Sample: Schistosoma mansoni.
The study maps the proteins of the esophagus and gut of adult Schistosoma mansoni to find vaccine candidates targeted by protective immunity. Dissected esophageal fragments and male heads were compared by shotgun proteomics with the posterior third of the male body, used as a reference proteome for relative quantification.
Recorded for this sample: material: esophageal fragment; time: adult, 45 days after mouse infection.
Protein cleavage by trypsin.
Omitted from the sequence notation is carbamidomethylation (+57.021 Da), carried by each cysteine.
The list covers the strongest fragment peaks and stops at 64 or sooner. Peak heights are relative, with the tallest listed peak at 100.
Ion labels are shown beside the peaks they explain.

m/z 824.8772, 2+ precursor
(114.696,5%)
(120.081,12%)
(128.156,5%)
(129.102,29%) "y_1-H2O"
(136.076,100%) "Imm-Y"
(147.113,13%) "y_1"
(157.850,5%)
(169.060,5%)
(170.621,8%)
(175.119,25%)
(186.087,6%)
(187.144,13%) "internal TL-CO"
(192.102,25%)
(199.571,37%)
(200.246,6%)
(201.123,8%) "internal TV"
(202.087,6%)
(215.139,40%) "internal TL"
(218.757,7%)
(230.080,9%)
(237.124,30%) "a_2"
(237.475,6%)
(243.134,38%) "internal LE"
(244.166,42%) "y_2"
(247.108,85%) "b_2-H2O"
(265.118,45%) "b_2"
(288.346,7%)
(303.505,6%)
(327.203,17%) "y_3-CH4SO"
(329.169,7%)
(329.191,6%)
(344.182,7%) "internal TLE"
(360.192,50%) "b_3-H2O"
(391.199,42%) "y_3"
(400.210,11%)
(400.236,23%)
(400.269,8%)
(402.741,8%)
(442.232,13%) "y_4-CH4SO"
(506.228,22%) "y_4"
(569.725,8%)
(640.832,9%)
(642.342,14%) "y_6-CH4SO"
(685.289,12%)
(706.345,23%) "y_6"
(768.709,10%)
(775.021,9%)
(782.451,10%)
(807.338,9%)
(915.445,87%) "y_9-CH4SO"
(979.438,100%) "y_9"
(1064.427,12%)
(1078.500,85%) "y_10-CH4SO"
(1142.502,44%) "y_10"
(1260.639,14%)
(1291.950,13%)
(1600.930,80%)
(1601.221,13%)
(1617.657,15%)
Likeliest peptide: YTLEYGTDTVDM[Oxidation]PK
ID confidence: confident, 99%
Mods: oxidation on M12
Elemental formula: C72H109N15O27S
Monoisotopic mass: 1647.7338 Da
Cleavages seen: 8 of 13
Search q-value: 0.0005
Protein's organism: Schistosoma mansoni
Order taken from the database: Y1-T2, L3-E4, G6-D8, T9-V10